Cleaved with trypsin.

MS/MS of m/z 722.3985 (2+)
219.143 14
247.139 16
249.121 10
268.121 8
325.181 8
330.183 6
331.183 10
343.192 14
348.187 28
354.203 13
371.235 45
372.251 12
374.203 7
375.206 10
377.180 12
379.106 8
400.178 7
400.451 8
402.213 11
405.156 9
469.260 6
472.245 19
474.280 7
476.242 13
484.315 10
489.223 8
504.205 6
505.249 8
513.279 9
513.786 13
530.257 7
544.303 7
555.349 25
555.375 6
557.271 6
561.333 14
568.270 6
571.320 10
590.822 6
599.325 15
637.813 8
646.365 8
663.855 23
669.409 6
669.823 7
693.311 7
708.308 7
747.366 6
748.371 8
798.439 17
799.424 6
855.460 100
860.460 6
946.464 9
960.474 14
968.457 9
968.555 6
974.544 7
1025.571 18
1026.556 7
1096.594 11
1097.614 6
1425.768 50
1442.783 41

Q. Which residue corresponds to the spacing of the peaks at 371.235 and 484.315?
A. The observed gap, 113.080, agrees with the residue mass of leucine or isoleucine (L/I), 113.084.

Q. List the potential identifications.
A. VFTAGIGENAIPVR, 0.99

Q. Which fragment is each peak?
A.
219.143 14 a2
247.139 16 b2
249.121 10 internal FT
268.121 8 ?
325.181 8 ?
330.183 6 b3-H2O
331.183 10 ?
343.192 14 internal TAGI
348.187 28 b3
354.203 13 y3-NH3
371.235 45 y3
372.251 12 ?
374.203 7 ?
375.206 10 ?
377.180 12 internal FTAG
379.106 8 ?
400.178 7 ?
400.451 8 ?
402.213 11 ?
405.156 9 ?
469.260 6 ?
472.245 19 ?
474.280 7 ?
476.242 13 b5
484.315 10 y4
489.223 8 ?
504.205 6 ?
505.249 8 ?
513.279 9 y10 2+
513.786 13 ?
530.257 7 ?
544.303 7 ?
555.349 25 y5
555.375 6 ?
557.271 6 ?
561.333 14 ?
568.270 6 ?
571.320 10 b6-H2O
590.822 6 y12-NH3 2+
599.325 15 y12 2+
637.813 8 ?
646.365 8 b7
663.855 23 y13-H2O 2+
669.409 6 y6
669.823 7 ?
693.311 7 ?
708.308 7 ?
747.366 6 ?
748.371 8 ?
798.439 17 y7
799.424 6 ?
855.460 100 y8
860.460 6 ?
946.464 9 ?
960.474 14 b10
968.457 9 ?
968.555 6 y9
974.544 7 ?
1025.571 18 y10
1026.556 7 ?
1096.594 11 y11
1097.614 6 ?
1425.768 50 ?
1442.783 41 ?